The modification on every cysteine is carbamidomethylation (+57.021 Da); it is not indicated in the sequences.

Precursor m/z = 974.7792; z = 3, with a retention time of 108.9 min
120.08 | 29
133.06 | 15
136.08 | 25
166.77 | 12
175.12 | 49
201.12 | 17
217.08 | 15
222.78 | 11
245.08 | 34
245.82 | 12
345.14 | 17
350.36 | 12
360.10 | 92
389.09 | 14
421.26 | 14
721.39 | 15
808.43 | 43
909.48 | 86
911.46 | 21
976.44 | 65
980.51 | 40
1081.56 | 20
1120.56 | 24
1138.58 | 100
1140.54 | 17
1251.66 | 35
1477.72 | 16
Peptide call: DEDIGQYQCFATNELGTATSNSVFVR (confidence 90%)
PTMs: only the fixed ones
Calculated mass: 2921.3138 Da
Intensity explained: 75%
Cleavages seen: 11 of 25
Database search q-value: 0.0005
Precursor neutral mass: 2921.316 Da
Annotated peaks: 120.08 (imm. F) | 136.08 (imm. Y) | 175.12 (y_1+) | 217.08 (a_2+) | 245.08 (b_2+) | 360.10 (b_3+) | 421.26 (y_3+) | 721.39 (y_6+) | 808.43 (y_7+) | 909.48 (y_8+) | 980.51 (y_9+) | 1081.56 (y_10+) | 1120.56 (y_11-H2O+) | 1138.58 (y_11+) | 1251.66 (y_12+) | 1477.72 (y_14-NH3+)

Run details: Proteolysis: trypsin. Instrument: Q Exactive HF.